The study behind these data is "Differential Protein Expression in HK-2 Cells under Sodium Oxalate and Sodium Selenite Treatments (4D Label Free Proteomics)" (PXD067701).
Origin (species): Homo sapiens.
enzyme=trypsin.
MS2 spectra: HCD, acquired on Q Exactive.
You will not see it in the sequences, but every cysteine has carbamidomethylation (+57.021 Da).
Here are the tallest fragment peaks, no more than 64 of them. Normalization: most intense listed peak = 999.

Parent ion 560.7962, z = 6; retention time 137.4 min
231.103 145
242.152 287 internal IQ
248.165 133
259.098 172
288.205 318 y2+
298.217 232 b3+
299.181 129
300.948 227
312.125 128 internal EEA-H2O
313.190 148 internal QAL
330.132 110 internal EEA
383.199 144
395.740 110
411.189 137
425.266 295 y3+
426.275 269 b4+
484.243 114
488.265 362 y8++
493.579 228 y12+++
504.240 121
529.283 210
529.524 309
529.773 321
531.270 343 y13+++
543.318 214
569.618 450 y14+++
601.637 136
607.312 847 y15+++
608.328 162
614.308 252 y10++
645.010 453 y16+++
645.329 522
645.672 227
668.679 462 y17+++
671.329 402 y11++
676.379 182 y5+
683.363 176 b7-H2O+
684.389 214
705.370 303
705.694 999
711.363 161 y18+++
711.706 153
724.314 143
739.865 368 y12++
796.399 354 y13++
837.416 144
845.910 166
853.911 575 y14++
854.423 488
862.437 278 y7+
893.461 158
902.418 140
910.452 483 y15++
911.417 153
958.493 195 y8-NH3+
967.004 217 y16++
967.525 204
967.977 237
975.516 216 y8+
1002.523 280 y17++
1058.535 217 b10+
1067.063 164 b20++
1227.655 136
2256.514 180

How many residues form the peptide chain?
Residue count: 30.

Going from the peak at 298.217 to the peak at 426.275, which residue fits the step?
The observed gap, 128.058, agrees with the residue mass of glutamine (Q), 128.059.

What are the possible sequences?
ALIQMGSVEEAVQALIDLHNHDLGENHHLR 0.99

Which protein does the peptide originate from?
Polypyrimidine tract-binding protein 1 (PTBP1, P26599), residues 520 to 549.

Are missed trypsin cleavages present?
No missed sites.

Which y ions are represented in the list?
y2, y3, y5, y7, y8, y10, y11, y12, y13, y14, y15, y16, y17 and y18.

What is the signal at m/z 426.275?
m/z 426.275 corresponds to b4+, i.e. the first 4 residues (ALIQ), charge 1+.